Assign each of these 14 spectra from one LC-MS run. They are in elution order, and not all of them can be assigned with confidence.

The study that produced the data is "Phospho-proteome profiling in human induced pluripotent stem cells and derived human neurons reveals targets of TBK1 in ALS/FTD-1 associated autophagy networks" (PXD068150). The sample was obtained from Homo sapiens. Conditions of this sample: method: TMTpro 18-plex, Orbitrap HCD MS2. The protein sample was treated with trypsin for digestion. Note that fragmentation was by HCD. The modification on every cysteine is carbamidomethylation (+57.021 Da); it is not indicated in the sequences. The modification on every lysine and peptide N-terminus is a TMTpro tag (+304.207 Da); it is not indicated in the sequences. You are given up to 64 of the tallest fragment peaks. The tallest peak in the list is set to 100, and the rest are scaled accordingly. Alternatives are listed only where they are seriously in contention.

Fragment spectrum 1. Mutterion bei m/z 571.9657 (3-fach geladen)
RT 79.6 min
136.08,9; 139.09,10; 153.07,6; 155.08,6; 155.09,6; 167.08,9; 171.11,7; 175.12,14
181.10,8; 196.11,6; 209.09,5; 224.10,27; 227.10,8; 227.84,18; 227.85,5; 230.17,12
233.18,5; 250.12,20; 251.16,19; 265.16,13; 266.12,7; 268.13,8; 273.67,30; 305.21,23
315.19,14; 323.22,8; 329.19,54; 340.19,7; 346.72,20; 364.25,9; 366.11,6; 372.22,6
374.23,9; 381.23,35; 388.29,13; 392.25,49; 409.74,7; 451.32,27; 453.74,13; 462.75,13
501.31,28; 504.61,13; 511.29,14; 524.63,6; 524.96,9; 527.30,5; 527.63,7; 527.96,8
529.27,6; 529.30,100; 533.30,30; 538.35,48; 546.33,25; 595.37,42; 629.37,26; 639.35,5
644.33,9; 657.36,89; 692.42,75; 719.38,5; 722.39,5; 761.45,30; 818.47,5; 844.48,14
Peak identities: 451.32 is y(1), 538.35 is y(2), 595.37 is y(3), 692.42 is y(4), 346.72 is y(4) 2+, 529.27 is y(7) 2+, 392.25 is b(1), 529.30 is b(2), 265.16 is b(2) 2+, 657.36 is b(3), 329.19 is b(3) 2+, 761.45 is y(5)-H3PO4, 381.23 is y(5)-H3PO4 2+, 511.29 is b(2)-H2O, 639.35 is b(3)-H2O, 462.75 is b(6)-H3PO4 2+, 364.25 is a(1), 501.31 is a(2), 629.37 is a(3), 155.08 is internal-PG, 266.12 is internal-HQ, 366.11 is internal-PTS[Phospho], 305.21 is whole tag
Potential peptides:
  SHQPTS[Phospho]PGSK 98%
Error: +0.5 ppm | Protein's organism: Homo sapiens | Cleavage: one end was not made by the enzyme

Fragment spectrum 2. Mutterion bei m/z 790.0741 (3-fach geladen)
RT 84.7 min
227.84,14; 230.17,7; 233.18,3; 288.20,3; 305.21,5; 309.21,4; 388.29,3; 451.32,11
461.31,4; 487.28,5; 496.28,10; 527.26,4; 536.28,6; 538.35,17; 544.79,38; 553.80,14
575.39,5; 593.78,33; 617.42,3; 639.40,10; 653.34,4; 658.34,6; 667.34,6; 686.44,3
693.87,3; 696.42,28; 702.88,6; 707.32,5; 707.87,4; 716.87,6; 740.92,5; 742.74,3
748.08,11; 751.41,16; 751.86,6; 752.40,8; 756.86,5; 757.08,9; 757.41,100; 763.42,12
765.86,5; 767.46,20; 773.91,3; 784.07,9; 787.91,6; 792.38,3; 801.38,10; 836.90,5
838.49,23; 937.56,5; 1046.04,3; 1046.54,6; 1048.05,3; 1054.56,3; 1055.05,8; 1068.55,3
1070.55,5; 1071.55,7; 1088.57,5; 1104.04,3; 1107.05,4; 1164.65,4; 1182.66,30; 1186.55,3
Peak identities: 451.32 is y(1), 538.35 is y(2), 639.40 is y(3), 696.42 is y(4), 767.46 is y(5), 838.49 is y(6), 937.56 is y(7), 1182.66 is y(10), 461.31 is b(1), 617.42 is b(2), 309.21 is b(2) 2+, 1186.55 is b(7), 593.78 is b(7) 2+, 765.86 is b(11) 2+, 801.38 is b(12) 2+, 836.90 is b(13) 2+, 1164.65 is y(10)-H2O, 686.44 is b(3)-H3PO4, 487.28 is b(6)-H3PO4 2+, 527.26 is b(6)-H2O 2+, 1088.57 is b(7)-H3PO4, 544.79 is b(7)-H3PO4 2+, 667.34 is b(10)-H3PO4 2+, 707.32 is b(10)-H2O 2+, 716.87 is b(11)-H3PO4 2+, 756.86 is b(11)-H2O 2+, 752.40 is b(12)-H3PO4 2+, 792.38 is b(12)-H2O 2+, 787.91 is b(13)-H3PO4 2+, 757.41 is precursor-H3PO4 3+, 784.07 is precursor-H2O 3+, 305.21 is whole tag
Potential peptides:
  RRS[Phospho]EASN[Deamidated]GSTVAAGTSK 90%
Error: -1.5 ppm | Protein's organism: Homo sapiens

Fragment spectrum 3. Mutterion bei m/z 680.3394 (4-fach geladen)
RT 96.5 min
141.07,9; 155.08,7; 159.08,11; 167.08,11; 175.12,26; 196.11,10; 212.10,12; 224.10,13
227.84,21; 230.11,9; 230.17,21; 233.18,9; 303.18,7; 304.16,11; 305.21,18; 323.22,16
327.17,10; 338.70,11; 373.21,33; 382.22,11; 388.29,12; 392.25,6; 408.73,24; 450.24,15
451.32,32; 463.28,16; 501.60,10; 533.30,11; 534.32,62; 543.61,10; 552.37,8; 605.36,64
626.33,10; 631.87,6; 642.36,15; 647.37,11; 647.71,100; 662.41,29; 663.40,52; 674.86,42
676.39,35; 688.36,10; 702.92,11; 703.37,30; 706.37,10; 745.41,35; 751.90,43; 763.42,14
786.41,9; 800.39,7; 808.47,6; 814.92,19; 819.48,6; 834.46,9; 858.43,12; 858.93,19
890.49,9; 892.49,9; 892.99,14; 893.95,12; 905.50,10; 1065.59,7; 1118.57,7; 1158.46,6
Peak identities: 175.12 is y(1), 1065.59 is y(8), 533.30 is y(8) 2+, 626.33 is y(10) 2+, 674.86 is y(11) 2+, 450.24 is y(11) 3+, 703.37 is y(12) 2+, 751.90 is y(13) 2+, 501.60 is y(13) 3+, 392.25 is b(1), 463.28 is b(2), 534.32 is b(3), 605.36 is b(4), 676.39 is b(5), 763.42 is b(6), 834.46 is b(7), 905.50 is b(8), 786.41 is y(14)-H3PO4 2+, 814.92 is y(15)-H3PO4 2+, 858.43 is y(16)-H3PO4 2+, 893.95 is y(17)-H3PO4 2+, 745.41 is b(6)-H2O, 1118.57 is b(11)-H3PO4, 141.07 is internal-AS-H2O, 155.08 is internal-PG, 159.08 is internal-AS, 212.10 is internal-GPG, 230.11 is internal-AAS, 305.21 is whole tag, 858.93 is y(16)-H3PO4 2+ isotope
Potential peptides:
  SAAAASAASGS[Phospho]PGPGEGSAGGEKR 98%
Error: +0.7 ppm | Protein's organism: Homo sapiens | Cleavage: one end was not made by the enzyme

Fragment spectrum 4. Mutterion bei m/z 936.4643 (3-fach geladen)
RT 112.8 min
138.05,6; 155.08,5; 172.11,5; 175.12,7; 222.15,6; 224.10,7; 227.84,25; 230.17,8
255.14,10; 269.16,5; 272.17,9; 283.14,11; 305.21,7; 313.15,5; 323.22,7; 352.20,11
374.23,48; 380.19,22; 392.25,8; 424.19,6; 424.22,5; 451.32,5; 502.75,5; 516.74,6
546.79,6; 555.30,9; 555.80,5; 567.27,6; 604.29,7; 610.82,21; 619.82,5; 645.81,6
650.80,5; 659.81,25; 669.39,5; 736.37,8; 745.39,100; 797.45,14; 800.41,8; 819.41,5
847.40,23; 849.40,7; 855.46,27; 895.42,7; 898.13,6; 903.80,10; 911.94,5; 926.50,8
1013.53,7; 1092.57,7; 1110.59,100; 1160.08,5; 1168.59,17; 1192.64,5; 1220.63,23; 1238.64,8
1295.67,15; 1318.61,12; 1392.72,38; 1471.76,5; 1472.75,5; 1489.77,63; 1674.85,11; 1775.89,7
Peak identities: 175.12 is y(1), 272.17 is y(2), 172.11 is y(3) 2+, 855.46 is y(8), 926.50 is y(9), 1013.53 is y(10), 1110.59 is y(11), 555.80 is y(11) 2+, 1238.64 is y(12), 619.82 is y(12) 2+, 1295.67 is y(13), 1392.72 is y(14), 1489.77 is y(15), 745.39 is y(15) 2+, 1674.85 is y(17), 1775.89 is y(18), 1168.59 is y(23) 2+, 895.42 is b(5), 516.74 is b(6) 2+, 567.27 is b(7) 2+, 1318.61 is b(9), 659.81 is b(9) 2+, 849.40 is b(13) 2+, 255.14 is y(2)-NH3, 1472.75 is y(15)-NH3, 1160.08 is y(23)-NH3 2+, 669.39 is b(4)-H3PO4, 797.45 is b(5)-H3PO4, 1092.57 is b(8)-H3PO4, 546.79 is b(8)-H3PO4 2+, 1220.63 is b(9)-H3PO4, 610.82 is b(9)-H3PO4 2+, 650.80 is b(9)-H2O 2+, 1471.76 is b(12)-H3PO4, 736.37 is b(12)-H3PO4 2+, 800.41 is b(13)-H3PO4 2+, 903.80 is precursor-H3PO4 3+, 155.08 is internal-PG, 283.14 is internal-GQP, 313.15 is internal-QPS, 380.19 is internal-GQPP, 424.19 is internal-QHTG, 424.22 is internal-PPTQ, 305.21 is whole tag
Potential peptides:
  S[Phospho]PPTQHTGQPPGQPSAPSQLSAPR 95%
  SPPT[Phospho]QHTGQPPGQPSAPSQLSAPR 5%
Error: -0.5 ppm | Protein's organism: Homo sapiens | Cleavage: one end was not made by the enzyme

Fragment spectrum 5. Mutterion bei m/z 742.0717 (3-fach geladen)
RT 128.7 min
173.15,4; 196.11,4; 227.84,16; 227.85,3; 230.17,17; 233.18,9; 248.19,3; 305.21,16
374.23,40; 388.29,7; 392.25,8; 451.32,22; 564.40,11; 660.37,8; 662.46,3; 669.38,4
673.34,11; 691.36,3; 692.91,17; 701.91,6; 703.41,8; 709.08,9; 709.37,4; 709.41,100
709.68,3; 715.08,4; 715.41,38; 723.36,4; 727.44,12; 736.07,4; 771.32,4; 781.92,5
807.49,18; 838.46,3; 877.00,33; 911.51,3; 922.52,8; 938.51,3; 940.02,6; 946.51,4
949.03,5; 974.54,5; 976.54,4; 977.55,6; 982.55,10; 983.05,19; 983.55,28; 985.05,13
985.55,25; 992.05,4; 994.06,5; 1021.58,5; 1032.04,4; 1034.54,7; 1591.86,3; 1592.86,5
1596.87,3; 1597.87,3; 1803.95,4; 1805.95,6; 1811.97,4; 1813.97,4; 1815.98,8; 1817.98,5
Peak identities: 451.32 is y(1), 564.40 is y(2), 807.49 is y(4), 922.52 is y(5), 1021.58 is y(6), 727.44 is y(7) 2+, 877.00 is y(10) 2+, 771.32 is b(4), 709.37 is b(7) 2+, 673.34 is b(4)-H3PO4, 660.37 is b(7)-H3PO4 2+, 781.92 is b(9)-H3PO4 2+, 838.46 is b(10)-H3PO4 2+, 709.41 is precursor-H3PO4 3+, 736.07 is precursor-H2O 3+, 946.51 is internal-PSDKVD, 305.21 is whole tag
Potential peptides:
  S[Phospho]PSDKVDNELK 95%
Error: -1.7 ppm | Protein's organism: Homo sapiens | Cleavage: one end was not made by the enzyme

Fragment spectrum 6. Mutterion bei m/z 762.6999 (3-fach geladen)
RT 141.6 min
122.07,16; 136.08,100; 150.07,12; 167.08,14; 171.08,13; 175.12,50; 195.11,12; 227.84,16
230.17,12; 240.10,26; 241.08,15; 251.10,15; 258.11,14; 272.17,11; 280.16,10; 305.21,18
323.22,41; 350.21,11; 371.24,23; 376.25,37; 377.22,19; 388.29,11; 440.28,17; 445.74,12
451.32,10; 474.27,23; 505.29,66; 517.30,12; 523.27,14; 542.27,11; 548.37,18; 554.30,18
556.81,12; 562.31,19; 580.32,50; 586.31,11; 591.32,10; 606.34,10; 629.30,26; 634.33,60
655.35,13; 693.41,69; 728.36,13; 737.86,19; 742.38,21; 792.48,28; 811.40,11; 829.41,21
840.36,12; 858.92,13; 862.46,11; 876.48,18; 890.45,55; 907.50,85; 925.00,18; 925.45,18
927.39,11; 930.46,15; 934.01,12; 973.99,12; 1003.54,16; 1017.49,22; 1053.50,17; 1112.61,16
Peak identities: 175.12 is y(1), 371.24 is y(3), 840.36 is y(8), 927.39 is y(9), 580.32 is b(3), 693.41 is b(4), 792.48 is b(5), 907.50 is b(6), 554.30 is y(6)-H3PO4, 655.35 is y(7)-H3PO4, 742.38 is y(8)-H3PO4, 829.41 is y(9)-H3PO4, 930.46 is y(10)-H3PO4, 1017.49 is y(11)-H3PO4, 562.31 is b(3)-H2O, 136.08 is imm. Y, 305.21 is whole tag
Potential peptides:
  SSTLVDYTSTSSTGGS[Phospho]PVR 98%
Error: +1.3 ppm | Protein's organism: Homo sapiens | Cleavage: one end was not made by the enzyme

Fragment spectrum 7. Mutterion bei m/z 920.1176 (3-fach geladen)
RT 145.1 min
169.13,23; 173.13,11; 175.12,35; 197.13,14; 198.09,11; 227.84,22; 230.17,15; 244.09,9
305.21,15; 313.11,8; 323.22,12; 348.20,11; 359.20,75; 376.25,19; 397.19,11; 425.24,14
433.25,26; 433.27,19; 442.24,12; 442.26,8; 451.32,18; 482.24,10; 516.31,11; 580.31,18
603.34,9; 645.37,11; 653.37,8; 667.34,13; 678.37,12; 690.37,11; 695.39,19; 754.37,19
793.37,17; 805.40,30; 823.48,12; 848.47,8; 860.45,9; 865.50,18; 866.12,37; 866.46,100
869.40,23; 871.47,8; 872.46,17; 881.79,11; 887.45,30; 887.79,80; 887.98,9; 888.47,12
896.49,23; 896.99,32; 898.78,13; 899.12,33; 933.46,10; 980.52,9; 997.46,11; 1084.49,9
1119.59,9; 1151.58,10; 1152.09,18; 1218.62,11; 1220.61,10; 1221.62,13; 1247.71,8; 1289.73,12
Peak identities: 175.12 is y(1), 359.20 is y(3), 793.37 is y(6), 397.19 is y(6) 2+, 482.24 is y(8) 2+, 376.25 is b(1), 433.27 is b(2), 580.31 is b(3), 667.34 is b(4), 754.37 is b(5), 869.40 is b(6), 997.46 is b(7), 1084.49 is b(8), 442.24 is y(4)-H3PO4, 695.39 is y(6)-H3PO4, 348.20 is y(6)-H3PO4 2+, 865.50 is y(8)-H3PO4, 433.25 is y(8)-H3PO4 2+, 980.52 is y(9)-H3PO4, 1289.73 is y(12)-H3PO4, 645.37 is y(12)-H3PO4 2+, 896.49 is y(17)-H3PO4 2+, 516.31 is b(3)-CH4SO, 603.34 is b(4)-CH4SO, 690.37 is b(5)-CH4SO, 805.40 is b(6)-CH4SO, 933.46 is b(7)-CH4SO, 1220.61 is b(10)-CH4SO, 1151.58 is b(20)-H3PO4 2+, 887.45 is precursor-H3PO4 3+, 898.78 is precursor-CH4SO 3+, 425.24 is internal-PVLD, 305.21 is whole tag, 887.79 is precursor-H3PO4 3+ isotope, 896.99 is y(17)-H3PO4 2+ isotope, 899.12 is precursor-CH4SO 3+ isotope, 1152.09 is b(20)-H3PO4 2+ isotope, 1221.62 is b(10)-CH4SO isotope
Potential peptides:
  AGM[Oxidation]SSN[Deamidated]QSISSPVLDAVPRT[Phospho]PSR 90%
Error: -0.7 ppm | Protein's organism: Homo sapiens

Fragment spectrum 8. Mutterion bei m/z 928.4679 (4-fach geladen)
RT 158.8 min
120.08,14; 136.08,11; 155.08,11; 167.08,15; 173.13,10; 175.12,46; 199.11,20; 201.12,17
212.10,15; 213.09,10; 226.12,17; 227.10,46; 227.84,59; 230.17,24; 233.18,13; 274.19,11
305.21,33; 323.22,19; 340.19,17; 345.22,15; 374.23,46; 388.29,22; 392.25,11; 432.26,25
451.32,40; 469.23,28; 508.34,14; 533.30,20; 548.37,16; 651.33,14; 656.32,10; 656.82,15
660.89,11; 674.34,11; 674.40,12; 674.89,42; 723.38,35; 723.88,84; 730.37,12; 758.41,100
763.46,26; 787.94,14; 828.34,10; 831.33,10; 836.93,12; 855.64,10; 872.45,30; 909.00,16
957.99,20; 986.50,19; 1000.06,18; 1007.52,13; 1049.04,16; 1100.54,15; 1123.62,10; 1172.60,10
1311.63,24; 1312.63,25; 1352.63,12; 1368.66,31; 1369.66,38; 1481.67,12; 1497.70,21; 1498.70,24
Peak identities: 175.12 is y(1), 274.19 is y(2), 345.22 is y(3), 432.26 is y(4), 533.30 is y(5), 758.41 is y(7), 872.45 is y(8), 986.50 is y(9), 1100.54 is y(10), 1311.63 is y(12), 656.32 is y(12) 2+, 1368.66 is y(13), 1497.70 is y(14), 392.25 is b(1), 828.34 is b(5), 674.34 is b(7) 2+, 723.88 is b(8) 2+, 836.93 is b(10) 2+, 957.99 is b(12) 2+, 1007.52 is b(13) 2+, 730.37 is b(5)-H3PO4, 674.89 is b(8)-H3PO4 2+, 787.94 is b(10)-H3PO4 2+, 909.00 is b(12)-H3PO4 2+, 1049.04 is b(14)-H2O 2+, 155.08 is internal-PG, 173.13 is internal-VT-CO, 199.11 is internal-PE-CO, 201.12 is internal-VT, 212.10 is internal-PN, 226.12 is internal-PQ, 227.10 is internal-PE, 340.19 is internal-PEI, 469.23 is internal-PEIE, 305.21 is whole tag, 656.82 is y(12) 2+ isotope, 1312.63 is y(12) isotope, 1369.66 is y(13) isotope, 1498.70 is y(14) isotope
Potential peptides:
  SPGS[Phospho]N[Deamidated]SKVPEIEVTVEGPNNNNPQTSAVR 90%
Error: -0.6 ppm | Protein's organism: Homo sapiens

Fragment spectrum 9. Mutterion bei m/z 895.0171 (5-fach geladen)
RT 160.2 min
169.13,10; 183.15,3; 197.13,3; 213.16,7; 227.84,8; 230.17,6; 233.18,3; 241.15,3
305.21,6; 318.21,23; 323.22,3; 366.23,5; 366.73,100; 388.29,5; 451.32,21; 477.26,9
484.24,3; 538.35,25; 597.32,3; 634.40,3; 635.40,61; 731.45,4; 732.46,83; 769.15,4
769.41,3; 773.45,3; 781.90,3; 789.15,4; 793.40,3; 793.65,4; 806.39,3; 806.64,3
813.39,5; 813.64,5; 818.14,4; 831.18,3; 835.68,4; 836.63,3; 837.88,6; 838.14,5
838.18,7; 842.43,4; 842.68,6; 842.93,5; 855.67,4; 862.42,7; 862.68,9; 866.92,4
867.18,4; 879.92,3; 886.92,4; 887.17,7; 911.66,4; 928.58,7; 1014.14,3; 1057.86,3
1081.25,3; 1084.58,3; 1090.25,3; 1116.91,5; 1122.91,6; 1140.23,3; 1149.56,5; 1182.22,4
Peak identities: -
Potential peptides: no confident match

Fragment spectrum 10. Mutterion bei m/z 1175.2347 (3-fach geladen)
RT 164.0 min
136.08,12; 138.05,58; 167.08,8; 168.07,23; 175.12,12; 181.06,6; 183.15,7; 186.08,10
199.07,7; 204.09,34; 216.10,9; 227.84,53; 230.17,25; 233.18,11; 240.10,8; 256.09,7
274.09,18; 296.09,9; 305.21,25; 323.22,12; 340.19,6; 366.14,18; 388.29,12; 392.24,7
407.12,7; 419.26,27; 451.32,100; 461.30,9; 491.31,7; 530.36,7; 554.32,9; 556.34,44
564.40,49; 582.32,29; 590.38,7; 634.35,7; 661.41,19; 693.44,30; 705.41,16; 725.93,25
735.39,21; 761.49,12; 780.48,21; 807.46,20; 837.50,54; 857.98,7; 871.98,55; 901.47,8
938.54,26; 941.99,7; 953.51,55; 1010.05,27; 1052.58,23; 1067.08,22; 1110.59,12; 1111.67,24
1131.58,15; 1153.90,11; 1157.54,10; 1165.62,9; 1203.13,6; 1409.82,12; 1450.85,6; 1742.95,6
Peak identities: 175.12 is y(1), 761.49 is y(4), 1409.82 is y(9), 392.24 is b(1), 491.31 is b(2), 590.38 is b(3), 705.41 is b(4), 1131.58 is b(8)-CH4SO, 136.08 is imm. Y, 305.21 is whole tag
Potential peptides:
  SVVDM[Oxidation]DLDDTDDGDDNAPLFYQPGKR via the M+1 peak 75%

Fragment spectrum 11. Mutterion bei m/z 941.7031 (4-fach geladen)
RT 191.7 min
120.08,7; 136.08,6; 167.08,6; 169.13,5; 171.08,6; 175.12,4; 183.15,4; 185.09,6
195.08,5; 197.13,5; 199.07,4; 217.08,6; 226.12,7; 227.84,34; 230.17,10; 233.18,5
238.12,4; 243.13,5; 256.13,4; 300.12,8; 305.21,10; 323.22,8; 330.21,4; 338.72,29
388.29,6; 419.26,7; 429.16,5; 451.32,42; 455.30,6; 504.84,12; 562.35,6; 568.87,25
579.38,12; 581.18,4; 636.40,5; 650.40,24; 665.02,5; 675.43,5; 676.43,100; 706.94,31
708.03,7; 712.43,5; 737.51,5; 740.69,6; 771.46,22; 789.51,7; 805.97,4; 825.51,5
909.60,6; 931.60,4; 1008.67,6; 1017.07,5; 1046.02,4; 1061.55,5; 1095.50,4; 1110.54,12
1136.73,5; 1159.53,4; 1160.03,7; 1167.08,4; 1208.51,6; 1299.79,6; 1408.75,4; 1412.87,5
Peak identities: 451.32 is y(1), 579.38 is y(2), 676.43 is y(3), 338.72 is y(3) 2+, 789.51 is y(4), 737.51 is b(1), 909.60 is b(3), 455.30 is b(3) 2+, 1008.67 is b(4), 504.84 is b(4) 2+, 1136.73 is b(5), 568.87 is b(5) 2+, 1299.79 is b(6), 650.40 is b(6) 2+, 1412.87 is b(7), 706.94 is b(7) 2+, 771.46 is b(8) 2+, 1208.51 is b(14) 2+, 562.35 is y(2)-NH3, 330.21 is y(3)-NH3 2+, 805.97 is b(9)-H3PO4 2+, 1159.53 is b(14)-H3PO4 2+, 199.07 is internal-SE-H2O, 217.08 is internal-SE, 226.12 is internal-PQ, 243.13 is internal-IE, 136.08 is imm. Y, 305.21 is whole tag, 1160.03 is b(14)-H3PO4 2+ isotope
Potential peptides:
  KTAVQYIES[Phospho]S[Phospho]DS[Phospho]EEIETSELPQK 70%
  KTAVQYIES[Phospho]SDS[Phospho]EEIETS[Phospho]ELPQK 5%
  KTAVQYIES[Phospho]SDSEEIET[Phospho]S[Phospho]ELPQK 5%
Protein's organism: Homo sapiens

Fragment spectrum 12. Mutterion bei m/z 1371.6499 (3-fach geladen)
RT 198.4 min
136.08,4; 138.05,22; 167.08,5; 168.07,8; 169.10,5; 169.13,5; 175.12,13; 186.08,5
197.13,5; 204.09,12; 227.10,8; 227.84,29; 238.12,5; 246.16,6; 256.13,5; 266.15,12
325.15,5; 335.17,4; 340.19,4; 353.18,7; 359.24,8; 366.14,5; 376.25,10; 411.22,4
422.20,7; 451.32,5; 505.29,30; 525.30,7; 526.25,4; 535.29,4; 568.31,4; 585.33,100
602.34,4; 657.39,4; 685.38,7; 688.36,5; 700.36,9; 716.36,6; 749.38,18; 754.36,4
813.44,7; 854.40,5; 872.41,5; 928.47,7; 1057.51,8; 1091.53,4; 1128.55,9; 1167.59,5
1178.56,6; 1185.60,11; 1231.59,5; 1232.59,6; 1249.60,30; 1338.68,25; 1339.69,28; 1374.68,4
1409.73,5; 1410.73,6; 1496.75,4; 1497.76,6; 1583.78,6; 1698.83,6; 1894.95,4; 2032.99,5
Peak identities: 175.12 is y(1), 246.16 is y(2), 359.24 is y(3), 585.33 is y(5), 700.36 is y(6), 813.44 is y(7), 928.47 is y(8), 1057.51 is y(9), 1128.55 is y(10), 1338.68 is y(12), 1409.73 is y(13), 1496.75 is y(14), 1583.78 is y(15), 376.25 is b(1), 505.29 is b(2), 602.34 is b(3), 749.38 is b(4), 1091.53 is b(8), 1178.56 is b(9), 1249.60 is b(10), 568.31 is y(5)-NH3, 685.38 is b(4)-CH4SO, 1185.60 is b(10)-CH4SO, 1231.59 is b(10)-H2O, 169.10 is internal-AP, 169.13 is internal-PV-CO, 197.13 is internal-PV, 227.10 is internal-EP, 238.12 is internal-PSA-H2O, 256.13 is internal-PSA, 266.15 is internal-APP, 340.19 is internal-PEL, 353.18 is internal-SAPP, 411.22 is internal-PLAE, 526.25 is internal-PLAED, 136.08 is imm. Y, 1232.59 is b(10)-H2O isotope, 1339.69 is y(12) isotope, 1410.73 is y(13) isotope, 1497.76 is y(14) isotope
Potential peptides:
  AEPM[Oxidation]PSASSAPPASSLYSS[Phospho]PVNSSAPLAEDIDPELAR via the M+1 peak 50%
  AEPM[Oxidation]PSASSAPPASSLYS[Phospho]SPVNSSAPLAEDIDPELAR via the M+1 peak 15%
  AEPM[Oxidation]PSASSAPPAS[Phospho]SLYSSPVNSSAPLAEDIDPELAR via the M+1 peak 10%
  AEPM[Oxidation]PSASSAPPASS[Phospho]LYSSPVNSSAPLAEDIDPELAR via the M+1 peak 10%
Protein's organism: Homo sapiens

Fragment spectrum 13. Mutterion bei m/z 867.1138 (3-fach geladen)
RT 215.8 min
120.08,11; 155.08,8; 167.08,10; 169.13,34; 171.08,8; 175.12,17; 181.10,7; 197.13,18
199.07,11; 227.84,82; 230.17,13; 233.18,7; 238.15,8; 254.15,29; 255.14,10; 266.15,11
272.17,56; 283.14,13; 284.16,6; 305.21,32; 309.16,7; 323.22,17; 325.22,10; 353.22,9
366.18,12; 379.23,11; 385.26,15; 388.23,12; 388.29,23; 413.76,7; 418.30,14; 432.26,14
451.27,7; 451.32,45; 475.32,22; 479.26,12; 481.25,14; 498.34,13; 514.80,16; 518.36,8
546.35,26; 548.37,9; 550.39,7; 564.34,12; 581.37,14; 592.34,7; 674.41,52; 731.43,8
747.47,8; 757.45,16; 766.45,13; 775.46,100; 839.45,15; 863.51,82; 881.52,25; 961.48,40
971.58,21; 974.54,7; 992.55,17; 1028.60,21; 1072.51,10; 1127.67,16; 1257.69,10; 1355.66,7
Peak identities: 175.12 is y(1), 272.17 is y(2), 385.26 is y(3), 498.34 is y(4), 961.48 is y(8), 481.25 is y(8) 2+, 418.30 is b(1), 475.32 is b(2), 546.35 is b(3), 674.41 is b(4), 775.46 is b(5), 971.58 is b(7), 1028.60 is b(8), 1127.67 is b(9), 255.14 is y(2)-NH3, 581.37 is y(5)-H3PO4, 766.45 is y(7)-H3PO4, 863.51 is y(8)-H3PO4, 432.26 is y(8)-H3PO4 2+, 992.55 is y(9)-H3PO4, 1072.51 is y(9)-H2O, 757.45 is b(5)-H2O, 518.36 is a(3), 747.47 is a(5), 155.08 is internal-PG, 169.13 is internal-PV-CO, 197.13 is internal-PV, 254.15 is internal-PVG, 283.14 is internal-PGQ, 353.22 is internal-PVGV, 305.21 is whole tag
Potential peptides:
  LGAQTPVGVST[Phospho]LEPGQT[Phospho]LLPR via the M+1 peak 50%
  LGAQTPVGVS[Phospho]TLEPGQT[Phospho]LLPR via the M+1 peak 50%
Protein's organism: Homo sapiens

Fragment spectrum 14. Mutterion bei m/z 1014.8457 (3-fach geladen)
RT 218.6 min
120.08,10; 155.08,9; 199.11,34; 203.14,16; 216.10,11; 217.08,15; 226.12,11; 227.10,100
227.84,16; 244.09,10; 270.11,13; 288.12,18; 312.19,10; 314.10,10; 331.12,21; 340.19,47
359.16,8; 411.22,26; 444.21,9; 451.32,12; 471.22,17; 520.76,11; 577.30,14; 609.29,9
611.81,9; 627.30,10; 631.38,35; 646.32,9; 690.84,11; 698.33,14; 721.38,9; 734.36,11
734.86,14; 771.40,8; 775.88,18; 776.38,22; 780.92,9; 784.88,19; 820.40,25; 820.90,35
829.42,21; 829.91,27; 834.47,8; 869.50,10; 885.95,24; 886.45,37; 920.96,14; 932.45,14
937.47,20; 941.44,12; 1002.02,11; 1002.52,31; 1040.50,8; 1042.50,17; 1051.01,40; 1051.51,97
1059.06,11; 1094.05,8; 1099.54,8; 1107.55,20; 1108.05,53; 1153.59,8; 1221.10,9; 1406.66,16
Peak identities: 203.14 is y(2), 829.42 is y(8), 941.44 is b(5), 471.22 is b(5) 2+, 1040.50 is b(6), 520.76 is b(6) 2+, 1153.59 is b(7), 577.30 is b(7) 2+, 885.95 is b(14) 2+, 1051.01 is b(17) 2+, 1107.55 is b(18) 2+, 631.38 is b(3)-H3PO4, 611.81 is b(8)-H2O 2+, 690.84 is b(10)-H2O 2+, 734.36 is b(11)-H2O 2+, 784.88 is b(12)-H2O 2+, 820.40 is b(13)-H2O 2+, 1002.02 is b(17)-H3PO4 2+, 1042.50 is b(17)-NH3 2+, 270.11 is internal-ASE-H2O, 288.12 is internal-ASE, 331.12 is internal-SQD, 340.19 is internal-IPE, 359.16 is internal-ASEA, 411.22 is internal-PEIA, 444.21 is internal-LSQD, 627.30 is internal-PEIASE, 734.86 is b(11)-H2O 2+ isotope, 820.90 is b(13)-H2O 2+ isotope, 886.45 is b(14) 2+ isotope, 1051.51 is b(17) 2+ isotope
Potential peptides:
  TRS[Phospho]PDVISSASTALSQDIPEIASEAL 75%
  T[Phospho]RSPDVISSASTALSQDIPEIASEAL 5%